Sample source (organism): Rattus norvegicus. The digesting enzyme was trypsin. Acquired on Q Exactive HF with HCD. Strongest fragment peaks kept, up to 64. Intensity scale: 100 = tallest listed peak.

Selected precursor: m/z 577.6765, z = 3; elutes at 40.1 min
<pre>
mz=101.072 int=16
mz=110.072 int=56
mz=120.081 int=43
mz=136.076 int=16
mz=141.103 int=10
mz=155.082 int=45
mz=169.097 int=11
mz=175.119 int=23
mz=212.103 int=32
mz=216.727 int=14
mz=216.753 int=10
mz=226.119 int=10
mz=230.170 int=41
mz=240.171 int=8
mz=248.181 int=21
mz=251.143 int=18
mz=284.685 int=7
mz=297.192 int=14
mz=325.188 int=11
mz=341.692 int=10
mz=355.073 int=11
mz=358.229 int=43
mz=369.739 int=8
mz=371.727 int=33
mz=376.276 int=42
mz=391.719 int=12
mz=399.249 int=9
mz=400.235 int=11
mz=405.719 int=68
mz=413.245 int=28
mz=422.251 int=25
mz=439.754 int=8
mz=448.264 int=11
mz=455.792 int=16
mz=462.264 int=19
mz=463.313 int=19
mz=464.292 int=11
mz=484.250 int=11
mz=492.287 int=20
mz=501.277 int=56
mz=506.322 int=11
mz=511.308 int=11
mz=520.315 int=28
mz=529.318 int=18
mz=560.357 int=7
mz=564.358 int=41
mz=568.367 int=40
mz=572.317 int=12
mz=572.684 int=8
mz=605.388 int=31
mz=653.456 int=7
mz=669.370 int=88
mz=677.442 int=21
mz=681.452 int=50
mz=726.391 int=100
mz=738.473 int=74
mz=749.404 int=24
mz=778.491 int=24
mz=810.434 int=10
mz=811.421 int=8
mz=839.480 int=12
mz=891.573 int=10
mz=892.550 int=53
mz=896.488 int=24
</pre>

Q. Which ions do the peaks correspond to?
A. 175.119 is y1+ +R; 501.277 is y5+; 251.143 is y5++; 572.317 is y6+ +A; 669.370 is y7+ +P; 726.391 is y8+ +G; 839.480 is y9+ +L; 358.229 is b1+ +(+229.16)-Q; 568.367 is b3+ +PL; 681.452 is b4+ +L; 738.473 is b5+ +G; 892.550 is b7+ +PG; 484.250 is y5-NH3+; 653.456 is a4+; 212.103 is GPG internal; 226.119 is GPA internal; 325.188 is LGPG internal; 101.072 is Imm-Q; 230.170 is whole tag

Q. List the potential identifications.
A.
* (+229.16)-QPLLGPGLGPAPGATR (prob. 99%)

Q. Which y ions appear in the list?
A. y1, y5, y6, y7, y8 and y9.

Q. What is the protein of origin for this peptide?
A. Solute carrier family 49 member 4 (Slc49a4, Q66H95), residues 13 to 28.

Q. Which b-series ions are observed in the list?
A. b1, b3, b4, b5 and b7.